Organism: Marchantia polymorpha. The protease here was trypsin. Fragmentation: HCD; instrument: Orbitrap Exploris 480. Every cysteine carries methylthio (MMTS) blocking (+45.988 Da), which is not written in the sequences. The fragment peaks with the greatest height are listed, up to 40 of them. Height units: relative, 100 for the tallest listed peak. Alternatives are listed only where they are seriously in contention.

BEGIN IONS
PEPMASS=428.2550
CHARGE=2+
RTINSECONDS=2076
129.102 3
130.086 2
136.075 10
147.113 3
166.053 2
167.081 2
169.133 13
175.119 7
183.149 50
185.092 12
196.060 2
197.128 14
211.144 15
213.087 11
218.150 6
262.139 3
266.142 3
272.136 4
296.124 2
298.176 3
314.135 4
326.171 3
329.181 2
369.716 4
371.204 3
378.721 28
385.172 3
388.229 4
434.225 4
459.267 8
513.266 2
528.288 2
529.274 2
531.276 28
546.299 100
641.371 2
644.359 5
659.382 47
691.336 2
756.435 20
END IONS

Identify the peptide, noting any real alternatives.
- VPISAVNR: 99%

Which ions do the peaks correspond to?
y5+ 546.299 | internal PI-CO 183.149 | y6+ 659.382 | y7++ 378.721 | y7+ 756.435 | internal PI 211.144 | b2+ 197.128 | a2+ 169.133 | y4+ 459.267 | y1+ 175.119 | y3+ 388.229 | y7-H2O++ 369.716 | y2-NH3+ 272.136 | internal PIS 298.176 | y3-NH3+ 371.204 | y6-H2O+ 641.371 | y5-NH3+ 529.274 | y5-H2O+ 528.288

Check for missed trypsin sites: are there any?
Missed sites: 0.

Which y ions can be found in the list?
y1, y3, y4, y5, y6 and y7.